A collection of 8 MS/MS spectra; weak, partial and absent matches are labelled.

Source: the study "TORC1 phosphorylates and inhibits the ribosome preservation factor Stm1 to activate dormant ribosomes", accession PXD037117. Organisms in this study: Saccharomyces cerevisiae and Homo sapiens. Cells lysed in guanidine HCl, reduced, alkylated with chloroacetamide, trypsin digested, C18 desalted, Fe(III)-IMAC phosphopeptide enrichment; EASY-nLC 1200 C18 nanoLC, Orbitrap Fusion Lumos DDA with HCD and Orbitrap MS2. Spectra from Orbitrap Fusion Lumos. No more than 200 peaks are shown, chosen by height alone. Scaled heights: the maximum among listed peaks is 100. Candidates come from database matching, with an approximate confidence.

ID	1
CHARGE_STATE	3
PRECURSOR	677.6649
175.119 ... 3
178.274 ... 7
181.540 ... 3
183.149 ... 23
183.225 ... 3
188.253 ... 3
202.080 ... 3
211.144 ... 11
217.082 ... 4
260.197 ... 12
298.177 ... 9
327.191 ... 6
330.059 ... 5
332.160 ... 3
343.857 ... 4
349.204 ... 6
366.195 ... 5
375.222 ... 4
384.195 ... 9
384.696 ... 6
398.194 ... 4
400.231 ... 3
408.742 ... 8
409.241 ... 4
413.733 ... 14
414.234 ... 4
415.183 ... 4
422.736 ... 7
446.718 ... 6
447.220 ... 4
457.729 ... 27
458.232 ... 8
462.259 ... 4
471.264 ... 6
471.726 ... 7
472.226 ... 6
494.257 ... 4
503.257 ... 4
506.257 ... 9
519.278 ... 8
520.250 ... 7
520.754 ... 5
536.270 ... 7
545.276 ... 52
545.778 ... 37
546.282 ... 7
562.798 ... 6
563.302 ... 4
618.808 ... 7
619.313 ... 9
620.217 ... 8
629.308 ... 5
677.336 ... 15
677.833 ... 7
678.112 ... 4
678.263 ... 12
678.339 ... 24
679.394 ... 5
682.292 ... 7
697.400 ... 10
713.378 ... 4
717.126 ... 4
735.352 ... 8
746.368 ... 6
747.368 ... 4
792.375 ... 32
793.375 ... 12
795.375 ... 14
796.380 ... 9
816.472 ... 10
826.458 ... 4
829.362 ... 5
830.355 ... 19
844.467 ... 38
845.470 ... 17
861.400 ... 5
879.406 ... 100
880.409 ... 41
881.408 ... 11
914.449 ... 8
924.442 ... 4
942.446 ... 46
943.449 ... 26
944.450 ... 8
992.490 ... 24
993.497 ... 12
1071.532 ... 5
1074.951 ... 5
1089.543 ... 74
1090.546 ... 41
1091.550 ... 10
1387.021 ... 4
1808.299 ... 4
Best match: RKTS(+79.97)ELFPLSGSESGDIK
Probability correct: 0.55
Could also be: RKT(+79.97)SELFPLSGSESGDIK (0.40)
Same sequence; the site is what is uncertain.
Explained peaks, taking the likeliest candidate:
- y2, 260.197
- y3, 375.222
- y5, 519.278
- y7, 735.352
- y8, 792.375
- y9, 879.406
- y10, 992.490
- y11, 1089.543
- y11^2, 545.276
- y12^2, 618.808
- b5, 682.292
- b6, 795.375
- b6^2, 398.194
- b7, 942.446
- b7^2, 471.726
- b8^2, 520.250
- y4-H2O, 414.234
- y9-H2O, 861.400
- y11-H2O, 1071.532
- y11-H2O^2, 536.270
- b6-H3PO4, 697.400
- b6-H3PO4^2, 349.204
- b7-H3PO4, 844.467
- b7-H2O, 924.442
- b7-H3PO4^2, 422.736
- b8-H3PO4^2, 471.264
- a7, 914.449
- int. PL-CO, 183.149
- int. PL, 211.144
- int. SE, 217.082
- int. PLS, 298.177
- b7^2 isotope, 472.226
- b8^2 isotope, 520.754
- y11^2 isotope, 545.778
- y11^2 2nd isotope, 546.282
- y12^2 isotope, 619.313
- y8 isotope, 793.375
- b6 isotope, 796.380
- b7-H3PO4 isotope, 845.470
- y9 isotope, 880.409
- y9 2nd isotope, 881.408
- b7 isotope, 943.449
- b7 2nd isotope, 944.450
- y10 isotope, 993.497
- y11 isotope, 1090.546
- y11 2nd isotope, 1091.550

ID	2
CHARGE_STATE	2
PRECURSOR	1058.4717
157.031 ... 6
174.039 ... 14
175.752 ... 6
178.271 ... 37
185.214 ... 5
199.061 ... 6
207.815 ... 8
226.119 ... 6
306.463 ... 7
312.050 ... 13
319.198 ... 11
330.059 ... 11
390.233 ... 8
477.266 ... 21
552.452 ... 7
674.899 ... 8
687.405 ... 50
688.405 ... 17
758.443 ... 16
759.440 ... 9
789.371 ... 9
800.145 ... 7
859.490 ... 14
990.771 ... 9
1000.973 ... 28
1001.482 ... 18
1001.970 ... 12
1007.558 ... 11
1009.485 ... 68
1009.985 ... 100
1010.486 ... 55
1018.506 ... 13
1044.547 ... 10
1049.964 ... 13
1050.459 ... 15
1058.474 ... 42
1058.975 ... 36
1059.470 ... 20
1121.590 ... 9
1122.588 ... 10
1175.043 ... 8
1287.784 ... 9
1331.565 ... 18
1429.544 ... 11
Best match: no confident match

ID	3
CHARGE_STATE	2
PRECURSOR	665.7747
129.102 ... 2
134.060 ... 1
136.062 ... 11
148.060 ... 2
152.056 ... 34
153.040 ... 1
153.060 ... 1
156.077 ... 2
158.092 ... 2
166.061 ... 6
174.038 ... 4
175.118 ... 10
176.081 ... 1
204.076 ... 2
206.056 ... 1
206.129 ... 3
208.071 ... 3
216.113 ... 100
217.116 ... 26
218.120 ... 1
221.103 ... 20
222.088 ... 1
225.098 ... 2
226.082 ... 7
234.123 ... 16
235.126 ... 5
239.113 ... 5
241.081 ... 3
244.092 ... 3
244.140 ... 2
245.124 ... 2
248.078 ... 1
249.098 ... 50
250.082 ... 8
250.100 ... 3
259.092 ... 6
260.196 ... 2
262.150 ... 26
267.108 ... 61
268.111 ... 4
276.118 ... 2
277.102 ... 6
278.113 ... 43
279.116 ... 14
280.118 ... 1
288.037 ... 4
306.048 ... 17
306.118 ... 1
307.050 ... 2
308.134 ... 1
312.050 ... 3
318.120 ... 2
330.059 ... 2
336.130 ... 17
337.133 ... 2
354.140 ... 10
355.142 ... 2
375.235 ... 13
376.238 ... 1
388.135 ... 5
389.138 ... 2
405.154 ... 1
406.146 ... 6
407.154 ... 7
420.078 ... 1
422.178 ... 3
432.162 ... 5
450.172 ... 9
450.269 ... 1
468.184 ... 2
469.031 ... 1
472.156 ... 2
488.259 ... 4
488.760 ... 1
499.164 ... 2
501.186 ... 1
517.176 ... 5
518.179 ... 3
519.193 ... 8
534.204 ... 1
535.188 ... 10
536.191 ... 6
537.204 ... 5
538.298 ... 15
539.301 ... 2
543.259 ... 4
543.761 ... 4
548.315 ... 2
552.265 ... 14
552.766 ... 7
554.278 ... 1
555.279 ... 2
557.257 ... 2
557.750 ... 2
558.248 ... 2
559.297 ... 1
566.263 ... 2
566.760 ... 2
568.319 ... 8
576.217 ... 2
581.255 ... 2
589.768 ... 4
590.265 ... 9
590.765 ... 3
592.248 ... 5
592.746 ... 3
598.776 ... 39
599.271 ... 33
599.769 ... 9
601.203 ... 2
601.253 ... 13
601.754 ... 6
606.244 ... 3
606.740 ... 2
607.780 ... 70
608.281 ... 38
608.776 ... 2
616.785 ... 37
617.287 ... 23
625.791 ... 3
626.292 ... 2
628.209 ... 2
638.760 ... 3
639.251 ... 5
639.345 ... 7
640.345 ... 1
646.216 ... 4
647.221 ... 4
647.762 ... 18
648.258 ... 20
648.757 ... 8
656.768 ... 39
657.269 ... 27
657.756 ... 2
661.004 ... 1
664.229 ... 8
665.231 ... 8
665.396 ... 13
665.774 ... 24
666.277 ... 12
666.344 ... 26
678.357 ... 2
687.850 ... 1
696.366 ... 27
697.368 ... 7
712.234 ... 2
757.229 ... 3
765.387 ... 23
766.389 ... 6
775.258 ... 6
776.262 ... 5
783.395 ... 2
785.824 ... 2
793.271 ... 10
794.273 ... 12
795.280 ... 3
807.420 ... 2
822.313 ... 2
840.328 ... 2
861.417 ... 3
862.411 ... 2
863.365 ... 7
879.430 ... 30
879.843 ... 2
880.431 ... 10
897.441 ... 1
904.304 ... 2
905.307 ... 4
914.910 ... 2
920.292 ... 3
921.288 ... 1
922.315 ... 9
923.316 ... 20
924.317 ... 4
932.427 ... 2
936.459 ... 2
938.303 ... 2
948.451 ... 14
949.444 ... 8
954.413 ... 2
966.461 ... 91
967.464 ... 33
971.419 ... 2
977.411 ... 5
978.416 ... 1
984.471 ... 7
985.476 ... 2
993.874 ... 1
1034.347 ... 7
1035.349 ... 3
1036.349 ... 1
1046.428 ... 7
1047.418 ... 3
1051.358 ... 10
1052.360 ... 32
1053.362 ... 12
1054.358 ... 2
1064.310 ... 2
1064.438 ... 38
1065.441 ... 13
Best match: EHSNS(+79.97)GTYISR
Probability correct: 0.99
Residues the ladder does not order: none
Explained peaks:
- y1, 175.118
- y2, 262.150
- y3, 375.235
- y4, 538.298
- y5, 639.345
- y6, 696.366
- y7, 863.365
- y8, 977.411
- y9, 1064.438
- y10^2, 601.253
- b2, 267.108
- b3, 354.140
- b4, 468.184
- y1-NH3, 158.092
- y2-H2O, 244.140
- y2-NH3, 245.124
- y6-H2O, 678.357
- y7-H3PO4, 765.387
- y8-H3PO4, 879.430
- y9-H3PO4, 966.461
- y9-H2O, 1046.428
- y9-NH3, 1047.418
- y10-H3PO4^2, 552.265
- y10-H2O^2, 592.248
- b2-H2O, 249.098
- b3-H2O, 336.130
- b4-H2O, 450.172
- b5-H3PO4, 537.204
- b8-H2O, 938.303
- b9-H3PO4, 971.419
- a2, 239.113
- precursor-H3PO4^2, 616.785
- precursor-H2O^2, 656.768
- precursor^2, 665.774
- int. HS, 225.098
- b2-H2O isotope, 250.100
- b2 isotope, 268.111
- b3-H2O isotope, 337.133
- b3 isotope, 355.142
- y3 isotope, 376.238
- y4 isotope, 539.301
- y10-H3PO4^2 isotope, 552.766
- y10-H2O^2 isotope, 592.746
- y10^2 isotope, 601.754
- precursor-H3PO4^2 isotope, 617.287
- y5 isotope, 640.345
- precursor-H2O^2 isotope, 657.269
- precursor^2 isotope, 666.277
- y6 isotope, 697.368
- y7-H3PO4 isotope, 766.389
- y8-H3PO4 isotope, 880.431
- y9-H3PO4 isotope, 967.464
- y8 isotope, 978.416
- y9 isotope, 1065.441

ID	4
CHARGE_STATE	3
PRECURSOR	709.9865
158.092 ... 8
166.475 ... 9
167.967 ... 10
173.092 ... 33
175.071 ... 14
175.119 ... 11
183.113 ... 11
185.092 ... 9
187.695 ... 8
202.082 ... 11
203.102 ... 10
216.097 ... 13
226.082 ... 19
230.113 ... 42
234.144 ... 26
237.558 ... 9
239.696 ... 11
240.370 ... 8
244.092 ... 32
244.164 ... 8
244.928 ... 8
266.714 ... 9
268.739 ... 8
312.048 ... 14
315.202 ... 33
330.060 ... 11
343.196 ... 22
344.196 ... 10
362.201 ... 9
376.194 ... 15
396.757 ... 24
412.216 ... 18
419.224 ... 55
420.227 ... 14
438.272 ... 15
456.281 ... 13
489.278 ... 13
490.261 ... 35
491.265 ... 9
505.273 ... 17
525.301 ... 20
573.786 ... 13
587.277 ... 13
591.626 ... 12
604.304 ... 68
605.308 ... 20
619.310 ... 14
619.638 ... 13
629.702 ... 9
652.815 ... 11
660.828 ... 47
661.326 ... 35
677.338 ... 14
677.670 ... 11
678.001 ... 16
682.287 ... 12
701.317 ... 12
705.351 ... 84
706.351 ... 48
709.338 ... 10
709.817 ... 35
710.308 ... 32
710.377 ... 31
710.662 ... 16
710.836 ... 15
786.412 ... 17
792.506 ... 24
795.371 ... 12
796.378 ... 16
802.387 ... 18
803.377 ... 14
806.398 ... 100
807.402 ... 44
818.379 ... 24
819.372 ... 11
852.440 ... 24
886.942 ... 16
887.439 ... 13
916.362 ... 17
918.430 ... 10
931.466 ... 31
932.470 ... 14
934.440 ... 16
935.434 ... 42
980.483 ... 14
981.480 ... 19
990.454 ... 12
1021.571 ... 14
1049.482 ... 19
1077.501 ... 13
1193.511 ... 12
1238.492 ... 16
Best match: TAGLLS(+79.97)PTEENETTNAGQSK
Probability correct: 0.85
Could also be: TAGLLSPT(+79.97)EENETTNAGQSK (0.10)
Same sequence; the site is what is uncertain.
Residues the ladder does not order: T1-A2, S6-E10, S19-K20
Explained peaks, taking the likeliest candidate:
- y2, 234.144
- y3, 362.201
- y4, 419.224
- y5, 490.261
- y6, 604.304
- y7, 705.351
- y8, 806.398
- y9, 935.434
- y10, 1049.482
- b2, 173.092
- b3, 230.113
- b4, 343.196
- b5, 456.281
- b11, 1193.511
- y3-H2O, 344.196
- y6-NH3, 587.277
- b5-H2O, 438.272
- b6-H3PO4, 525.301
- b9-H3PO4, 852.440
- b10-H3PO4, 981.480
- a4, 315.202
- int. TT-H2O, 185.092
- int. TT, 203.102
- int. TN, 216.097
- int. EN-H2O, 226.082
- int. EN, 244.092
- y4 isotope, 420.227
- y5 isotope, 491.265
- y6 isotope, 605.308
- y7 isotope, 706.351
- y8 isotope, 807.402

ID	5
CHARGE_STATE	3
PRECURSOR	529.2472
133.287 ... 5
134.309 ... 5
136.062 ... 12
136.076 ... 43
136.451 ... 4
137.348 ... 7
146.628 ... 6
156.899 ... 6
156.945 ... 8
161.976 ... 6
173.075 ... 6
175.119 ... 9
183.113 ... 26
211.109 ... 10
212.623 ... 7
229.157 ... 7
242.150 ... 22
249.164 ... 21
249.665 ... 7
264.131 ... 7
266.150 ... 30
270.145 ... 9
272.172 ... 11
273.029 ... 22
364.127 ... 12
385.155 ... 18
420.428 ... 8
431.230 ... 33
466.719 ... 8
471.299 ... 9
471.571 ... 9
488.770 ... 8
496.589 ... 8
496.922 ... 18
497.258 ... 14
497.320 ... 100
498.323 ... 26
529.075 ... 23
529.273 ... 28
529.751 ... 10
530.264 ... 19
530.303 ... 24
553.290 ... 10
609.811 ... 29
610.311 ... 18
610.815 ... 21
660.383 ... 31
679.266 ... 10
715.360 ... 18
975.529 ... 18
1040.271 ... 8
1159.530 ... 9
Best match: S(+79.97)SLNEDSLYPKPR
Probability correct: 0.60
Could also be: SS(+79.97)LNEDSLYPKPR (0.40)
Same sequence; the site is what is uncertain.
Explained peaks, taking the likeliest candidate:
- y1, 175.119
- y2, 272.172
- y4, 497.320
- y4^2, 249.164
- y5, 660.383
- y8, 975.529
- y10^2, 609.811
- b3-H3PO4, 270.145
- precursor-H3PO4^3, 496.589
- Imm-Y, 136.076
- y4^2 isotope, 249.665
- y4 isotope, 498.323
- y10^2 isotope, 610.311
- y10^2 2nd isotope, 610.815

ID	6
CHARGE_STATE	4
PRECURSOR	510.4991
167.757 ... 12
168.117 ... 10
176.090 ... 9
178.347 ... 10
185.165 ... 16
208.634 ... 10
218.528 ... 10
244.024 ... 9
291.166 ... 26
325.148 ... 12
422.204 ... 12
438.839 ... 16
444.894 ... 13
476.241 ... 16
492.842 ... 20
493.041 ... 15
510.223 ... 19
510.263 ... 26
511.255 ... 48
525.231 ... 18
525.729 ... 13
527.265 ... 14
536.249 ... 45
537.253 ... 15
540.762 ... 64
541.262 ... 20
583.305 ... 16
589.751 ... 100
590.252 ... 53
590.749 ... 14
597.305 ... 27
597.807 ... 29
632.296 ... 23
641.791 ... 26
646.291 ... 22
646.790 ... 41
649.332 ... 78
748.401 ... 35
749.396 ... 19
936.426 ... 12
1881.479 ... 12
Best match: unknown

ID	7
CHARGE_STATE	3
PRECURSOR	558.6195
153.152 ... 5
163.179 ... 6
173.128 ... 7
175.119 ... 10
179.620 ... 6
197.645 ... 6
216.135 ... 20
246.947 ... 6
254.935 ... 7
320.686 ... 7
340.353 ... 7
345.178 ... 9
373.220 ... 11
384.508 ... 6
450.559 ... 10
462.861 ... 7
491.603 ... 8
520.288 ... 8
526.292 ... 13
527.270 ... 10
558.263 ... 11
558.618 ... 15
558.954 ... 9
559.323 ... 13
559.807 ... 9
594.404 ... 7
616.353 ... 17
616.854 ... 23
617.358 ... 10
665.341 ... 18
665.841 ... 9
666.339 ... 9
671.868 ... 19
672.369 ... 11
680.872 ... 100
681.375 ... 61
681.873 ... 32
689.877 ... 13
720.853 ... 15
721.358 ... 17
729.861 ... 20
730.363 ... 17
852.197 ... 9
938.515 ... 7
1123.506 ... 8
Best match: SKELYPLRS(+79.97)FPTR
Probability correct: 0.98
Residues the ladder does not order: S1-K2, L4-Y5, P6-S9, P11-T12
Explained peaks:
- y1, 175.119
- y3, 373.220
- y4, 520.288
- y8^2, 527.270
- y10^2, 665.341
- y11^2, 729.861
- b2, 216.135
- b3, 345.178
- y10-H3PO4^2, 616.353
- y11-H3PO4^2, 680.872
- y11-H2O^2, 720.853
- precursor^3, 558.618
- precursor^3 isotope, 558.954
- y10-H3PO4^2 isotope, 616.854
- y10-H3PO4^2 2nd isotope, 617.358
- y10^2 isotope, 665.841
- y10^2 2nd isotope, 666.339
- y11-H3PO4^2 isotope, 681.375
- y11-H3PO4^2 2nd isotope, 681.873
- y11-H2O^2 isotope, 721.358
- y11^2 isotope, 730.363

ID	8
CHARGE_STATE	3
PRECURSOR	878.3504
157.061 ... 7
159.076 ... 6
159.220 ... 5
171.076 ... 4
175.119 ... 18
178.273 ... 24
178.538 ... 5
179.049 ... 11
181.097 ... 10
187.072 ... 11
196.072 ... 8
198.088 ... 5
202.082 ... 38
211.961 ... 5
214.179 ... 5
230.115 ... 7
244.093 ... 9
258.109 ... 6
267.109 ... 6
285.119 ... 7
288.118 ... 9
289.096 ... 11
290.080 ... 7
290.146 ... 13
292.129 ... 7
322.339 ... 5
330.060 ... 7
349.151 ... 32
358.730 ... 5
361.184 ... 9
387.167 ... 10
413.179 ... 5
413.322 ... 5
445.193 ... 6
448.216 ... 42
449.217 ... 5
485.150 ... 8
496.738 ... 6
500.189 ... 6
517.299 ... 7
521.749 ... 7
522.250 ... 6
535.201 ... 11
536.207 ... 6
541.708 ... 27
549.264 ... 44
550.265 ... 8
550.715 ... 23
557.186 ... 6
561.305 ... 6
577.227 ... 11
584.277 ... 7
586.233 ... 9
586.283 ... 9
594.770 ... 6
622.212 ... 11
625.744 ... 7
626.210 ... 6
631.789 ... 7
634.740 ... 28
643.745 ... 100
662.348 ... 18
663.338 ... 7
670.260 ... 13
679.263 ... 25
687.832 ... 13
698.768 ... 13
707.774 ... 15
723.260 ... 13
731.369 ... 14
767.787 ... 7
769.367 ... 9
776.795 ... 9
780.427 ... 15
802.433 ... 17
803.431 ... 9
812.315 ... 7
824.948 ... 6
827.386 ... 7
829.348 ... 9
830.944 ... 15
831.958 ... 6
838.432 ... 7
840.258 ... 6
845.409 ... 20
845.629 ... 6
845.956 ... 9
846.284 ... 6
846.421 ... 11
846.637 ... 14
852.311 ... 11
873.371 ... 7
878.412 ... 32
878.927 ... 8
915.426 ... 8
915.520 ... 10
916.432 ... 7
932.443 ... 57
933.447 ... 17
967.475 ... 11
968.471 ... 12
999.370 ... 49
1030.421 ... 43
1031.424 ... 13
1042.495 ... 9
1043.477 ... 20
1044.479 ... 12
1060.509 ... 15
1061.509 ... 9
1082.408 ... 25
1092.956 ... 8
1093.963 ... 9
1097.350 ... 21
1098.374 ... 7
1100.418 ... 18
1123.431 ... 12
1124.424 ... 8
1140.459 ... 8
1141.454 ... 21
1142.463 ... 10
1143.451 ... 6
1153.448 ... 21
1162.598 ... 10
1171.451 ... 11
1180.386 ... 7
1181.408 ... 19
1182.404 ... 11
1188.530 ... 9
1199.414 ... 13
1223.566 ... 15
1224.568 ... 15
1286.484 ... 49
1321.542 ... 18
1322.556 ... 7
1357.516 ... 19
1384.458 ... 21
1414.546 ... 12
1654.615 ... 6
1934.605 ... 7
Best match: SNFMDDSADDTLYQSNS(+79.97)LTSADR
Probability correct: 0.99
Residues the ladder does not order: S1-N2, M4-D10, Y13-Q14, S15-N16
Explained peaks:
- y1, 175.119
- y2, 290.146
- y3, 361.184
- y3^2, 181.097
- y4, 448.216
- y5, 549.264
- y6, 662.348
- y7, 829.348
- y9, 1030.421
- y11, 1321.542
- b2, 202.082
- b3, 349.151
- b10, 1098.374
- b11, 1199.414
- y7-H3PO4, 731.369
- y7-NH3, 812.315
- y8-H3PO4, 845.409
- y9-H3PO4, 932.443
- y10-H3PO4, 1060.509
- y10-H2O, 1140.459
- y10-NH3, 1141.454
- y11-H3PO4, 1223.566
- y20-H3PO4^2, 1093.963
- b11-H2O, 1181.408
- int. DDTL, 445.193
- y4 isotope, 449.217
- y5 isotope, 550.265
- y9-H3PO4 isotope, 933.447
- y9 isotope, 1031.424
- y10-H3PO4 isotope, 1061.509
- y10-NH3 isotope, 1142.463
- y10-NH3 2nd isotope, 1143.451
- b11-H2O isotope, 1182.404
- y11-H3PO4 isotope, 1224.568
- y11 isotope, 1322.556